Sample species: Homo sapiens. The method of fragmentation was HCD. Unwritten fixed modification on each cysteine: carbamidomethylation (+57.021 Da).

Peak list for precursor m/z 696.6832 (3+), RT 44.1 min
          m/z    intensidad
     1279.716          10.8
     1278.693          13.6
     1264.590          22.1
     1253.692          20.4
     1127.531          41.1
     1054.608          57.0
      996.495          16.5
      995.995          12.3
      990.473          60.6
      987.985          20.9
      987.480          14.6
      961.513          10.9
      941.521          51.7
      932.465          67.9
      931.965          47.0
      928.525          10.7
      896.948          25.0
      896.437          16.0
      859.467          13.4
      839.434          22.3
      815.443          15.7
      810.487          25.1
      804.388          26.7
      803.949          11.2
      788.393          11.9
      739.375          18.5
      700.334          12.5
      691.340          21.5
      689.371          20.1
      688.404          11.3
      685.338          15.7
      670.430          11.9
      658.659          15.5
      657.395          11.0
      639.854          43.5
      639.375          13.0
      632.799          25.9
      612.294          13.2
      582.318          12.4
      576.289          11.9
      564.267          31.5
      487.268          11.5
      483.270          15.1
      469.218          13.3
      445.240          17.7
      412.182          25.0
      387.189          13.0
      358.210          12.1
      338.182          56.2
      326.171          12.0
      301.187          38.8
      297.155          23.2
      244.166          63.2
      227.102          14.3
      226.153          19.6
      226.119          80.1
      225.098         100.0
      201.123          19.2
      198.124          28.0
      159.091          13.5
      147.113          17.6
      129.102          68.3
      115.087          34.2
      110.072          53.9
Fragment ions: 147.113 [y1+ +K] | 244.166 [y2+ +P] | 358.210 [y3+ +N] | 445.240 [y4+ +S] | 576.289 [y5+ +M] | 689.371 [y6+ +I] | 804.388 [y7+ +D] | 990.473 [y8+ +W] | 1127.531 [y9+ +H] | 564.267 [y9++] | 1264.590 [y10+ +H] | 632.799 [y10++] | 896.437 [y15++] | 931.965 [y16++ +A] | 995.995 [y17++ +Q] | 226.119 [b2+ +PQ] | 297.155 [b3+ +A] | 412.182 [b4+ +D] | 612.294 [b6+ +TV] | 961.513 [b9+ +IVH] | 700.334 [b12++ +HWD] | 129.102 [y1-H2O+] | 226.153 [y2-H2O+] | 987.480 [y17-NH3++] | 691.340 [b12-H2O++] | 198.124 [a2+] | 201.123 [internal-TV] | 387.189 [internal-ADTV] | 110.072 [immonium H] | 159.091 [immonium W] | 932.465 [y16++ isotope] | 987.985 [y17-NH3++ isotope] | 996.495 [y17++ isotope]
Best match: PQADTVIVHHWDIMSNPK (confident, 99%)
Modified residues: none
Precursor mass error: +0.9 ppm
Bonds covered: 15 of 17
Order taken from the database: T5-V6, I7-V8